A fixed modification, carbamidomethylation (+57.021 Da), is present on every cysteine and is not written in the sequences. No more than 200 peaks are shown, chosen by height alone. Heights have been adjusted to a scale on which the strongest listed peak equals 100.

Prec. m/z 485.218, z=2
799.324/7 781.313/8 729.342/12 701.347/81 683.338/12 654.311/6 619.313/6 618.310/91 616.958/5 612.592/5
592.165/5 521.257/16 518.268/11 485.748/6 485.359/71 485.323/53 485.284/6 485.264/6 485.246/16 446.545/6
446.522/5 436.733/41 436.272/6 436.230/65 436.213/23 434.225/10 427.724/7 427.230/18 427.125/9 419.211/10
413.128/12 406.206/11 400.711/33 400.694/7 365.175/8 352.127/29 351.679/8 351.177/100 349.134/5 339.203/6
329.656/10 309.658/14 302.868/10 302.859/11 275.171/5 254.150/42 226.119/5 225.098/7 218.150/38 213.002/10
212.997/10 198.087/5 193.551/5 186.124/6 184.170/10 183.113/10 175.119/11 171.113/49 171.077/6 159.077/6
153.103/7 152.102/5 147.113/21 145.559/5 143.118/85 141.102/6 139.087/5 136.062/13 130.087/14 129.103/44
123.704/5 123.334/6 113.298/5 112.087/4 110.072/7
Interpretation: AVT(ph)PSSEAK, confident
Modifications: phosphorylation on T3
Chemical formula: C37H65N10O18P
Bonds covered: 6 of 8
Source protein: Ataxin-2 (ATXN2, Q99700)
Position in protein: 739-747
Species: Homo sapiens
Neutral mass: 968.421 Da
Stretches of unproven order: A1-V2, S6-E7
Fragment ions: y(1) = 147.113 | y(2) = 218.150 | y(4) = 434.225 | y(5) = 521.257 | y(6) = 618.310 | y(6)^2+ = 309.658 | y(7) = 799.324 | b(2) = 171.113 | b(3) = 352.127 | y(1)-H2O = 129.103 | y(1)-NH3 = 130.087 | y(7)-H3PO4 = 701.347 | y(7)-H2O = 781.313 | y(7)-H3PO4^2+ = 351.177 | y(8)-H3PO4^2+ = 400.711 | b(2)-H2O = 153.103 | b(3)-H3PO4 = 254.150 | b(7)-H3PO4 = 654.311 | a(2) = 143.118 | precursor-H3PO4^2+ = 436.230 | y(7)-H3PO4^2+ isotope = 351.679 | precursor-H3PO4^2+ isotope = 436.733 | y(6) isotope = 619.313

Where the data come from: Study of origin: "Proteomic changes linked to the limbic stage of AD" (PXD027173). This sample is of Homo sapiens origin. Sample details: material: brain tissue, entorhinal cortex; clinical group: Alzheimer's disease (Braak stage III-IV); extract: Fe(III)-IMAC phosphopeptide enrichment. Digest: trypsin. Acquisition details: instrument Q Exactive HF, fragmentation HCD.